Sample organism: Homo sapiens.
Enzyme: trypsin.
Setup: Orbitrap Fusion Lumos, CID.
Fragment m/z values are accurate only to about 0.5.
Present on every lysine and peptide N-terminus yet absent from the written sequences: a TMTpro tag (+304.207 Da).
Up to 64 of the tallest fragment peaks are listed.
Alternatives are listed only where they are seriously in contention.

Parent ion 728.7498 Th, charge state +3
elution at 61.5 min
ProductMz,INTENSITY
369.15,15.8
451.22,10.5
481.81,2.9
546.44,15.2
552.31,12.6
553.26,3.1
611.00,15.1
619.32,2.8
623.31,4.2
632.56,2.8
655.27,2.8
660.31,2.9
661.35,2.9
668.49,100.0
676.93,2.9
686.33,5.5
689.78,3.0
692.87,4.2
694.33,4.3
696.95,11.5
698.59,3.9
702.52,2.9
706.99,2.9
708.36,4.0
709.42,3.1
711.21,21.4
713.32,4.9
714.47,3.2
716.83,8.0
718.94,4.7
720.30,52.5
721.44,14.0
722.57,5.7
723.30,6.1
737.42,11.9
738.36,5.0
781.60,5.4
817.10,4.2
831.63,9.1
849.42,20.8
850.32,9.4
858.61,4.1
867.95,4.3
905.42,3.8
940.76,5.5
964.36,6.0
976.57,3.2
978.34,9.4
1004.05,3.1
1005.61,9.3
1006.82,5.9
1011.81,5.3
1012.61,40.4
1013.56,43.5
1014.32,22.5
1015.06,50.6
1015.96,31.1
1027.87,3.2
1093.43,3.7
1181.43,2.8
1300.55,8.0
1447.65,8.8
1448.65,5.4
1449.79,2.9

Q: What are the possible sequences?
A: KPQEEDEPATK (very strong)

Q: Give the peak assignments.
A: b1++ = 369.15, y1 = 451.22, b3++ = 481.81, b4++ = 546.44, y2 = 552.31, y2 M+1 = 553.26, b5++ = 611.00, y3 = 623.31, b6++ = 668.49, y4 = 720.30, y4 M+1 = 721.44, b1 = 737.42, b1 M+1 = 738.36, b9++ = 817.10, y5 = 849.42, y5 M+1 = 850.32, y6 = 964.36, y7 = 1093.43, y10 = 1447.65, y10 M+1 = 1448.65

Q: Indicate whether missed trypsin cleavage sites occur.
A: No, none.

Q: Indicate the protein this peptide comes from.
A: Transcription factor E2F7 (E2F7, Q96AV8), residues 601 to 611.

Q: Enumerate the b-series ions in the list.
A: b1, b3, b4, b5, b6 and b9.

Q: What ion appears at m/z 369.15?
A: The ion b1++ accounts for m/z 369.15: the first residue (K), charge 2+.